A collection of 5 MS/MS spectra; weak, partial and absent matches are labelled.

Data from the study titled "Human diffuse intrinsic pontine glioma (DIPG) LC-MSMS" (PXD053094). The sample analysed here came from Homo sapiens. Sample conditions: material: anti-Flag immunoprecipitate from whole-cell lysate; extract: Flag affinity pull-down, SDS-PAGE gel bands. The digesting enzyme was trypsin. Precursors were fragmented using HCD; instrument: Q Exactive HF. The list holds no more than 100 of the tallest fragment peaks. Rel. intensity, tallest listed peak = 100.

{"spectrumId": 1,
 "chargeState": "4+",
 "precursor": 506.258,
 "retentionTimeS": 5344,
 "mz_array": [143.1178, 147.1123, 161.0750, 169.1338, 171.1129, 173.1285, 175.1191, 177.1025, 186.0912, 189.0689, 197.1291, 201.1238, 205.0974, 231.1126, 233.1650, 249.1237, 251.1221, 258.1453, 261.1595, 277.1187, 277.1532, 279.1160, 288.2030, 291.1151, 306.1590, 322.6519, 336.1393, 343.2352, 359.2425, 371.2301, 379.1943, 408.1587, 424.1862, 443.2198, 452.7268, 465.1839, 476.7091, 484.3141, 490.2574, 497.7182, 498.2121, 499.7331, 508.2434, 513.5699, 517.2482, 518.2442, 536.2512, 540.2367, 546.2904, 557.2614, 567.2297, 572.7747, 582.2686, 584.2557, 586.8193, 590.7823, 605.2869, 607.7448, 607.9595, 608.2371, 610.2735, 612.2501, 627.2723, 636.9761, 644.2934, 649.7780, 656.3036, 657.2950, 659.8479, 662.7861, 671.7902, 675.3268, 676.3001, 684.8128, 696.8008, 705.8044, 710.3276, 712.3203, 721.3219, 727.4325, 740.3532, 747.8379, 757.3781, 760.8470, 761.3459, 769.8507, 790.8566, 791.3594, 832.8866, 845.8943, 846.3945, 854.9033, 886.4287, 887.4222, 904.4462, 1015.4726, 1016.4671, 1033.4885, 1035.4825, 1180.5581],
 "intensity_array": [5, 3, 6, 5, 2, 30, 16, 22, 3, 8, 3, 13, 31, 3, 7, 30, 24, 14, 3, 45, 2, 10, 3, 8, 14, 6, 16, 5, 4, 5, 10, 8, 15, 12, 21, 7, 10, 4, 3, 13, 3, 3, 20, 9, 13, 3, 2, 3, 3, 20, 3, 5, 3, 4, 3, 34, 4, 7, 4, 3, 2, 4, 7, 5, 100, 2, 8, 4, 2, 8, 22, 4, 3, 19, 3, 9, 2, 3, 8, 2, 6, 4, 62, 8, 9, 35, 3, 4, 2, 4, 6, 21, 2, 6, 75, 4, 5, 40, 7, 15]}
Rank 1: ISLGLPVGAVINC[+71.0371]ADNTGAK, carrying a calcium ion in place of two protons (+37.947 Da) at an undetermined site
Reliability: less likely
Measured neutral mass: 2021.003 Da
Fragment matches: 147.1123 is y1; 173.1285 is a2; 201.1238 is b2; 258.1453 is y3-NH3; 343.2352 is a4; 371.2301 is b4; 484.3141 is b5; 490.2574 is y5; 662.7861 is y13-H2O++; 671.7902 is y13++; 712.3203 is y14-H2O++; 721.3219 is y14++; 760.8470 is y15-H2O++; 761.3459 is y15-NH3++; 769.8507 is y15++; 845.8943 is y17-H2O++; 846.3945 is y17-NH3++; 854.9033 is y17++

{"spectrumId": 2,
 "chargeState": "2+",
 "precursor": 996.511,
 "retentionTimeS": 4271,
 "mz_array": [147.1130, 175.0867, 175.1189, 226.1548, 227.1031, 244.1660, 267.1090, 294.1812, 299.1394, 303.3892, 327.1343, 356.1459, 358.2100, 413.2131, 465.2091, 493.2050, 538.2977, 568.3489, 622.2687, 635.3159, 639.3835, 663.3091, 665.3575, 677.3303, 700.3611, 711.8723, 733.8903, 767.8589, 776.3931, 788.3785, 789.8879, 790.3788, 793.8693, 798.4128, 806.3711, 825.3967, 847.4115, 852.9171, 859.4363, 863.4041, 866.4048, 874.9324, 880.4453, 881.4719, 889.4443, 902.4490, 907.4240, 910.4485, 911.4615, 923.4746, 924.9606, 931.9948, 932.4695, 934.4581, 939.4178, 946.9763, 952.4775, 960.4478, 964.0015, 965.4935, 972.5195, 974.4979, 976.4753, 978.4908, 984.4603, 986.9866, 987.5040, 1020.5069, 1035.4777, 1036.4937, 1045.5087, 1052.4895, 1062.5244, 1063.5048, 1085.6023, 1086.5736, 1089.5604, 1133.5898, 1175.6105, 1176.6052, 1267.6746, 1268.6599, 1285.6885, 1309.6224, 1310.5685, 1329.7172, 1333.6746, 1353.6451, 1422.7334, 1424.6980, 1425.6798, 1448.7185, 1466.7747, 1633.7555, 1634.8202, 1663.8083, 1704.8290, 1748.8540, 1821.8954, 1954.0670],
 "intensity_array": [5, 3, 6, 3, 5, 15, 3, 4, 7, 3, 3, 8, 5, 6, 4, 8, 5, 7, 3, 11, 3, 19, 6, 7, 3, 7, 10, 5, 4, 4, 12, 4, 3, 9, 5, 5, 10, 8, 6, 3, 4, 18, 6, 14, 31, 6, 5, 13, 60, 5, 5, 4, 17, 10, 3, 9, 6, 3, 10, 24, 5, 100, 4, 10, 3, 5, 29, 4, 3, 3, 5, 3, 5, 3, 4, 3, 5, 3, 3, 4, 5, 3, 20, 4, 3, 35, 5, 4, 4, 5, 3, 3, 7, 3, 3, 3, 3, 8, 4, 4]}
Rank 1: VAPEEHPVLLTEAPLNPK + a calcium ion in place of two protons (+37.947 Da) (site open)
Reliability: highly likely
Measured neutral mass: 1991.007 Da
Fragment matches: 147.1130 is y1; 226.1548 is y2-H2O; 244.1660 is y2; 356.1459 is int PEE; 358.2100 is y3; 493.2050 is int PEEH; 568.3489 is y5; 635.3159 is a6; 639.3835 is y6; 663.3091 is b6; 665.3575 is y12++; 677.3303 is b12++; 733.8903 is y13++; 789.8879 is y14-NH3++; 798.4128 is y14++; 806.3711 is y7; 859.4363 is b8; 874.9324 is b16++; 902.4490 is y16-H2O++; 907.4240 is y8; 911.4615 is y16++; 946.9763 is y17++; 972.5195 is b9; 987.5040 is p-H2O++; 1020.5069 is y9; 1085.6023 is b10; 1133.5898 is y10; 1329.7172 is y12; 1353.6451 is b12; 1424.6980 is b13; 1466.7747 is y13; 1634.8202 is b15; 1748.8540 is b16; 1821.8954 is y16

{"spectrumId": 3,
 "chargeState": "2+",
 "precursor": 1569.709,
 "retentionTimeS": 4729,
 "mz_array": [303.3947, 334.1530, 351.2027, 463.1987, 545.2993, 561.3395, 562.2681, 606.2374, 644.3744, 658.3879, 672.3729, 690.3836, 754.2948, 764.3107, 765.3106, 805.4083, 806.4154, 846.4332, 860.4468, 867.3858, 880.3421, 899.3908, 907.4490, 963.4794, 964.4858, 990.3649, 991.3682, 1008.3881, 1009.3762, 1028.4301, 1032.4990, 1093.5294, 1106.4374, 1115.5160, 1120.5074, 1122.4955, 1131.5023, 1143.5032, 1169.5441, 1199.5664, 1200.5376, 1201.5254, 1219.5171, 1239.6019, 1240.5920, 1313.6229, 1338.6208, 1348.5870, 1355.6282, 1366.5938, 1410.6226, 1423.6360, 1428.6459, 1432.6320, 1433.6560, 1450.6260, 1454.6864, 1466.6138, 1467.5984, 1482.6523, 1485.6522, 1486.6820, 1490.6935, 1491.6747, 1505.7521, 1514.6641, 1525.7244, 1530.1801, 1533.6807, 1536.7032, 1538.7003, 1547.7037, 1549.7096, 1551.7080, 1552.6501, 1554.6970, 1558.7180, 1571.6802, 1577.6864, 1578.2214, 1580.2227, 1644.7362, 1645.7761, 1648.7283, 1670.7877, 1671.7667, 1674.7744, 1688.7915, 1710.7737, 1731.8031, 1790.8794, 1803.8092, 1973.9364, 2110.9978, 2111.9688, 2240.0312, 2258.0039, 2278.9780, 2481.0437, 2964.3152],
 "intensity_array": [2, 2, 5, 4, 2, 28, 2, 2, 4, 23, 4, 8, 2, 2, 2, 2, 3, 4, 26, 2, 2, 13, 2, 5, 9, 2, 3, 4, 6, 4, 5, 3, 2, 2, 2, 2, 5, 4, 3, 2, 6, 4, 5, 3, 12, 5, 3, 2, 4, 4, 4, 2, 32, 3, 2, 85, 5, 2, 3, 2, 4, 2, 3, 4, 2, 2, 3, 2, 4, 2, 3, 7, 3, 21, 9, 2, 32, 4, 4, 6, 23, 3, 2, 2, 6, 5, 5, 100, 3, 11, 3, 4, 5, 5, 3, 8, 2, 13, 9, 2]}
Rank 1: FWEVISDEHGIDPTGTYHGDSDLQLER with a sodium ion in place of a proton (+21.982 Da); the site is not settled
Reliability: highly likely
Measured neutral mass: 3137.403 Da
Fragment matches: 334.1530 is b2; 463.1987 is b3; 545.2993 is y4; 562.2681 is b4; 658.3879 is y5; 860.4468 is y7; 899.3908 is b7; 1028.4301 is b8; 1032.4990 is y9; 1120.5074 is y20++; 1169.5441 is y10; 1338.6208 is y24++; 1432.6320 is b12-H2O; 1433.6560 is y12; 1450.6260 is b12; 1482.6523 is b26++; 1490.6935 is y13; 1547.7037 is b13; 1648.7283 is b14; 1670.7877 is y15-H2O; 1671.7667 is y15-NH3; 1688.7915 is y15; 1803.8092 is y16; 1973.9364 is y18; 2110.9978 is y19; 2240.0312 is y20; 2278.9780 is b20; 2481.0437 is b22; 2964.3152 is b26

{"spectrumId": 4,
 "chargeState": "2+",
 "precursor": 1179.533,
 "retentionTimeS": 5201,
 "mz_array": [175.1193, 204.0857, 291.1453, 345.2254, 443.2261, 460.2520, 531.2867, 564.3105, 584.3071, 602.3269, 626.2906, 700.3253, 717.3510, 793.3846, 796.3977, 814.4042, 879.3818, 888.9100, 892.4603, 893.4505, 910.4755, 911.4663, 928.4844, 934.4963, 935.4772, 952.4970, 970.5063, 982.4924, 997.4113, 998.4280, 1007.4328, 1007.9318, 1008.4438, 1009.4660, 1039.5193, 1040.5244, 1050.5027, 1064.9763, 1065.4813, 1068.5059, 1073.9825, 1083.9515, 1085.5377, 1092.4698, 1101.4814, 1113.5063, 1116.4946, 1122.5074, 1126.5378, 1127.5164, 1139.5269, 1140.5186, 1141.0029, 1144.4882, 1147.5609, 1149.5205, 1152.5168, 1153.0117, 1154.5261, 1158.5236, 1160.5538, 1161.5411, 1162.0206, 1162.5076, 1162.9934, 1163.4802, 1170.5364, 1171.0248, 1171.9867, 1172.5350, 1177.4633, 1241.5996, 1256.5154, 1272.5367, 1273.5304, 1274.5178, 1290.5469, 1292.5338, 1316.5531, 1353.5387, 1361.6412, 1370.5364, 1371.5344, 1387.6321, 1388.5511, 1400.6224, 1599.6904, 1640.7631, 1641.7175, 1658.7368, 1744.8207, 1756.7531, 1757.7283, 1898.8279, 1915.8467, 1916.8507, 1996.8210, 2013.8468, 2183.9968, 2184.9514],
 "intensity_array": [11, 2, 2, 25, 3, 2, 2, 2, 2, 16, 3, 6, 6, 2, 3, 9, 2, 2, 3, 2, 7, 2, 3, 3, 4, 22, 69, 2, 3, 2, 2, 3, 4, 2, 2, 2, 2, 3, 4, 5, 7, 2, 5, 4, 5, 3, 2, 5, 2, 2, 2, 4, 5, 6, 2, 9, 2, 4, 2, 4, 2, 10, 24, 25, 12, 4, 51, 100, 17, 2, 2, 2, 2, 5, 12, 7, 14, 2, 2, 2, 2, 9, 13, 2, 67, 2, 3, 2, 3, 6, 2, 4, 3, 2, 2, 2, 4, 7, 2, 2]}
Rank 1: NPPGFAFVEFEDPRDAADAVR + a potassium ion in place of a proton (+37.956 Da) (site open)
Reliability: highly likely
From protein: Serine/arginine-rich splicing factor 3 (SRSF3, P84103); Taxon: Homo sapiens; Measured neutral mass: 2357.051 Da
Fragment matches: 175.1193 is y1; 291.1453 is b3-H2O; 345.2254 is y3; 443.2261 is y4-NH3; 460.2520 is y4; 531.2867 is y5; 584.3071 is y6-H2O; 602.3269 is y6; 626.2906 is int PRDAAD; 700.3253 is y7-NH3; 717.3510 is y7; 879.3818 is y15-NH3++; 952.4970 is y9-H2O; 970.5063 is y9; 997.4113 is b9; 998.4280 is b18-H2O++; 1007.4328 is b18++; 1007.9318 is b18++ M+1; 1064.9763 is y19-H2O++; 1065.4813 is y19-NH3++; 1068.5059 is y10-NH3; 1073.9825 is y19++; 1083.9515 is b20-NH3++; 1085.5377 is y10; 1092.4698 is b20++; 1113.5063 is y20-H2O++; 1116.4946 is a10; 1122.5074 is y20++; 1144.4882 is b10; 1170.5364 is p-H2O++; 1171.0248 is p-NH3++; 1256.5154 is b11-NH3; 1273.5304 is b11; 1361.6412 is y12; 1370.5364 is b12-H2O; 1371.5344 is b12-NH3; 1388.5511 is b12; 1641.7175 is b14; 1756.7531 is b15; 1757.7283 is y15-NH3; 1898.8279 is b17; 1996.8210 is b18-NH3; 2013.8468 is b18

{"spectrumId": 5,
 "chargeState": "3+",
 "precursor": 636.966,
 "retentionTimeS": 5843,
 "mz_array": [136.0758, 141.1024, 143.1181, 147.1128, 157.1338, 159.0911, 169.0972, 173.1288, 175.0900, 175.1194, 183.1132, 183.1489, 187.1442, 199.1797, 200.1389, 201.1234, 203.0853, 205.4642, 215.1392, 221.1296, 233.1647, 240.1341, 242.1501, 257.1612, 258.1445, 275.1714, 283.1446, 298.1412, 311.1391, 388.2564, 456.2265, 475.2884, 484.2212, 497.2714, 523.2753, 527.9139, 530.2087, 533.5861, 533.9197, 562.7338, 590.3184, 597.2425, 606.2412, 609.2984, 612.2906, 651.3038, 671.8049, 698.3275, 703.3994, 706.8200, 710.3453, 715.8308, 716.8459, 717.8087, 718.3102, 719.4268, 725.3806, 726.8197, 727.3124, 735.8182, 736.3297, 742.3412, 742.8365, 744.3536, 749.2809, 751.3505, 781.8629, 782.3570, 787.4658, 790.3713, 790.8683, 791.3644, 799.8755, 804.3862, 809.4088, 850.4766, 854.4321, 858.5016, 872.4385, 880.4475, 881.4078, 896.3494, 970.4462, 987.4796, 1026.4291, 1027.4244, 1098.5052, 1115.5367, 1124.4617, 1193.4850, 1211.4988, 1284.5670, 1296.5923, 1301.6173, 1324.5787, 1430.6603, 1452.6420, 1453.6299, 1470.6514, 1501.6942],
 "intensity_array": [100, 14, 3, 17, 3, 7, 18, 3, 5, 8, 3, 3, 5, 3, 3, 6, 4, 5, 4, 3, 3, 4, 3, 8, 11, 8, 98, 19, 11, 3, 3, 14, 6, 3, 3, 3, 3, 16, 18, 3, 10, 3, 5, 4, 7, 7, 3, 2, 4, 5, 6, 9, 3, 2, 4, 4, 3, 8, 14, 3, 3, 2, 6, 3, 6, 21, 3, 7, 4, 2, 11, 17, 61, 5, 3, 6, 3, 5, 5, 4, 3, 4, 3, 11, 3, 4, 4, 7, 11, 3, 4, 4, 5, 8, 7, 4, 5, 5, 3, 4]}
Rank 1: FYPAEWQDFLDSLQK, carrying a sodium ion in place of a proton (+21.982 Da) at an undetermined site
Reliability: highly likely
From protein: Nucleolar protein 16 (NOP16, Q9Y3C1); Taxon: Homo sapiens; Measured neutral mass: 1907.876 Da
Fragment matches: 136.0758 is Y immonium; 141.1024 is int PA-CO; 147.1128 is y1; 159.0911 is W immonium; 169.0972 is int PA; 173.1288 is int SL-CO; 183.1132 is int SL-H2O; 201.1234 is int SL; 242.1501 is int LQ; 257.1612 is y2-H2O; 258.1445 is y2-NH3; 275.1714 is y2; 283.1446 is a2; 298.1412 is int PAE; 311.1391 is b2; 388.2564 is y3; 475.2884 is y4; 484.2212 is int PAEW; 533.5861 is y13+++; 533.9197 is y13+++ M+1; 590.3184 is y5; 651.3038 is y10++; 703.3994 is y6; 706.8200 is y11-H2O++; 715.8308 is y11++; 742.3412 is y12-H2O++; 742.8365 is y12-NH3++; 751.3505 is y12++; 790.8683 is y13-H2O++; 791.3644 is y13-NH3++; 799.8755 is y13++; 850.4766 is y7; 881.4078 is y14++; 970.4462 is y8-NH3; 987.4796 is y8; 1098.5052 is y9-NH3; 1115.5367 is y9; 1301.6173 is y10; 1430.6603 is y11; 1501.6942 is y12